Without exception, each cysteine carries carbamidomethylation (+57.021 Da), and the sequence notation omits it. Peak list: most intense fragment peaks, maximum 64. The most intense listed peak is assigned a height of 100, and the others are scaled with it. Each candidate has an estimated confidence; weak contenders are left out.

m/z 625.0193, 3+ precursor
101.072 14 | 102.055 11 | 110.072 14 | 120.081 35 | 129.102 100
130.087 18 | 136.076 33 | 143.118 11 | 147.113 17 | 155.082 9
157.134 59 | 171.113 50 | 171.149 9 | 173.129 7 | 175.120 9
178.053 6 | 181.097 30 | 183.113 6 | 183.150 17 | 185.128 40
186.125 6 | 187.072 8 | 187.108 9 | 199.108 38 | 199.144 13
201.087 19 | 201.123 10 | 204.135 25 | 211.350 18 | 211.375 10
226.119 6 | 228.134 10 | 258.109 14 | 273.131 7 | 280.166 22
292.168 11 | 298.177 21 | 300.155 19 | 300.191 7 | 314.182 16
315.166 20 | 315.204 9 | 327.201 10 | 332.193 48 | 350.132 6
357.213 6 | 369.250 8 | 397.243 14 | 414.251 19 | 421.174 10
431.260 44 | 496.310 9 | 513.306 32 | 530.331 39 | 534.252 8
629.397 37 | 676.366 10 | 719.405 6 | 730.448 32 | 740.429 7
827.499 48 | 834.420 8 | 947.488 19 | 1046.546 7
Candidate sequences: {"IADAYKIDGVPTVVVQGK": "near certain, 99%"}
Modifications: none | Precursor mass error: +0.2 ppm | Share of listed intensity explained: 83% | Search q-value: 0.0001 | Observed mass: 1872.036 Da | Stretches of unproven order: I1-A2, A4-Y5, K6-G9
Identified fragments: 147.113 [y(1) +K] | 204.135 [y(2) +G] | 332.193 [y(3) +Q] | 431.260 [y(4) +V] | 530.331 [y(5) +V] | 629.397 [y(6) +V] | 315.204 [y(6)++] | 730.448 [y(7) +T] | 827.499 [y(8) +P] | 414.251 [y(8)++] | 185.128 [b(2) +IA] | 300.155 [b(3) +D] | 534.252 [b(5) +AY] | 947.488 [b(9)] | 1046.546 [b(10) +V] | 129.102 [y(1)-H2O] | 130.087 [y(1)-NH3] | 186.125 [y(2)-H2O] | 187.108 [y(2)-NH3] | 314.182 [y(3)-H2O] | 315.166 [y(3)-NH3] | 513.306 [y(5)-NH3] | 357.213 [y(7)-NH3++] | 157.134 [a(2)] | 171.113 [int. PT-CO] | 171.149 [int. VV-CO] | 173.129 [int. TV-CO] | 181.097 [int. PT-H2O] | 183.113 [int. TV-H2O] | 187.072 [int. AD] | 199.108 [int. PT] | 199.144 [int. VV] | 201.123 [int. TV] | 228.134 [int. VQ] | 258.109 [int. ADA] | 280.166 [int. VPT-H2O] | 292.168 [int. YK] | 298.177 [int. VPT] | 300.191 [int. TVV] | 327.201 [int. VVQ] | 350.132 [int. DAY] | 397.243 [int. VPTV] | 421.174 [int. ADAY] | 496.310 [int. PTVVV] | 101.072 [immonium Q] | 136.076 [immonium Y]

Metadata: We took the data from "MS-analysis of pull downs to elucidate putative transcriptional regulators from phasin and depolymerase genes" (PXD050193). The sample is from Cupriavidus necator H16. The sample: strain: Re2058/pCB113 (derived from H16); material: promoter pull-down eluate from crude protein extract; medium: mineral salts medium with canola oil and urea; treatment: promoter DNA pull-down. Proteins were subjected to digestion with trypsin. For these measurements the instrument was Q Exactive HF. These are deconvoluted peaks, so an ion of higher charge, the precursor included, can appear at its 1+ m/z.